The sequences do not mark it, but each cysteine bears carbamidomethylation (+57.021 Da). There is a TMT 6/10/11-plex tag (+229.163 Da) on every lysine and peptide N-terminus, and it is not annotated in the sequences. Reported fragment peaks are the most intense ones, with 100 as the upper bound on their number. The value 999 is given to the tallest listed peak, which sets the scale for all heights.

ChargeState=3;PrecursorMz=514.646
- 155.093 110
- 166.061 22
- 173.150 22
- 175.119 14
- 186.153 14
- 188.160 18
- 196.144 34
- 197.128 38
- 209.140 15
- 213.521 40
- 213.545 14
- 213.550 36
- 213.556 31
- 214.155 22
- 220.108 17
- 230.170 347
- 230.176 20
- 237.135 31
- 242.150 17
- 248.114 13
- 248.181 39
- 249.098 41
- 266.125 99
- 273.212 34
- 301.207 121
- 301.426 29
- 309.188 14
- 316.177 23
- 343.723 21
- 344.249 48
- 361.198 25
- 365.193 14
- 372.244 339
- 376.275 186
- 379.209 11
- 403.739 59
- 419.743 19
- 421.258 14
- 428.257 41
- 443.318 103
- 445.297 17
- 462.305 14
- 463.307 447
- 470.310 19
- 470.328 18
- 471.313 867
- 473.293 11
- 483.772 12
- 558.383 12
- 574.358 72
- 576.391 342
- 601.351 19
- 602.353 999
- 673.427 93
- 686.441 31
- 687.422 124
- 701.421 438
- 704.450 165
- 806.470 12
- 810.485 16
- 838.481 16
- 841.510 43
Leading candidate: AAVMVHQLSK
Estimated confidence: confident, 99%
Mods: only the fixed ones | Chemical formula: C63[13C]8H122N16[15N]2O17S | Share of listed intensity explained: 86% | Cleavages seen: 9 of 9 | Source protein: Catenin beta-1 (Ctnnb1, Q02248) | Organism: Mus musculus
Marked peaks: 209.140 [internal VH-CO]; 214.155 [internal QL-CO]; 230.170 [whole tag]; 237.135 [internal VH]; 242.150 [internal QL]; 266.125 [internal HQ]; 273.212 [a1]; 301.207 [b1]; 343.723 [y4-H2O++]; 344.249 [a2]; 365.193 [internal VHQ]; 372.244 [b2]; 376.275 [y1]; 379.209 [internal HQL]; 419.743 [b6++]; 421.258 [y5++]; 443.318 [a3]; 445.297 [y2-H2O]; 463.307 [y2]; 471.313 [b3]; 483.772 [b7++]; 558.383 [y3-H2O]; 574.358 [a4]; 576.391 [y3]; 602.353 [b4]; 673.427 [a5]; 686.441 [y4-H2O]; 687.422 [y4-NH3]; 701.421 [b5]; 704.450 [y4]; 810.485 [a6]; 838.481 [b6]; 841.510 [y5]

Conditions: Derived from Mus musculus. Sample conditions: run type: fraction series; material: hippocampus; time: 12 months of age; extract: RIPA-insoluble fraction (8 M urea, 2% SDS); tmt mix: wild type and N40K transgenic; fraction: 29. Protein digestion was performed with trypsin. The spectra come from Q Exactive HF, and fragmentation was by HCD.